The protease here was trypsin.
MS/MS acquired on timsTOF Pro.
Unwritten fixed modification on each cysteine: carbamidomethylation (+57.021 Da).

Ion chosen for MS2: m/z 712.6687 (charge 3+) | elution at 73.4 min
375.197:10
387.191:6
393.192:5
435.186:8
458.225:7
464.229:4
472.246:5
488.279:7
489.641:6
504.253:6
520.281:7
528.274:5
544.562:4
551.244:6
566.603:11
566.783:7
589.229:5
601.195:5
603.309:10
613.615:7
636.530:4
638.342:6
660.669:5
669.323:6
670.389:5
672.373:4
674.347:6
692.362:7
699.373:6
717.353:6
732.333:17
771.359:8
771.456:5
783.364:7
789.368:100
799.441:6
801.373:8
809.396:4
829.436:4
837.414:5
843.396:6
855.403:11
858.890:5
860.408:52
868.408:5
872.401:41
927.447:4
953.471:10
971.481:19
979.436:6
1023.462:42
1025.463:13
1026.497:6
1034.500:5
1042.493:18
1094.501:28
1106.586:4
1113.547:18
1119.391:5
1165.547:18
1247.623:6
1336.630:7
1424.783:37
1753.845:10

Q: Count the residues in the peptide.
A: Its length is 21 residues.

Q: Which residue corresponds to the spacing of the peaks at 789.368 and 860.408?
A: The spacing of 71.040 matches alanine (A), whose residue mass is 71.037.

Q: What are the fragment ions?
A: 375.197 (y3) | 488.279 (y4) | 603.309 (y5) | 771.359 (y7-H2O) | 783.364 (b8-H2O) | 789.368 (y7) | 801.373 (b8) | 843.396 (y8-NH3) | 860.408 (y8) | 872.401 (b9) | 953.471 (b10-H2O) | 971.481 (b10) | 1023.462 (y9) | 1042.493 (b11) | 1094.501 (y10) | 1113.547 (b12) | 1165.547 (y11)

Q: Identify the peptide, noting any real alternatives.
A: GSLQQASEAVAAYAGEDLAER
Probability correct: 99%
Competing matches: none

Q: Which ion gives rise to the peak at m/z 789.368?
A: You are looking at y7 at m/z 789.368, which corresponds to the last 7 residues (GEDLAER), charge 1+.

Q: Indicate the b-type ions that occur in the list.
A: b8, b9, b10, b11 and b12.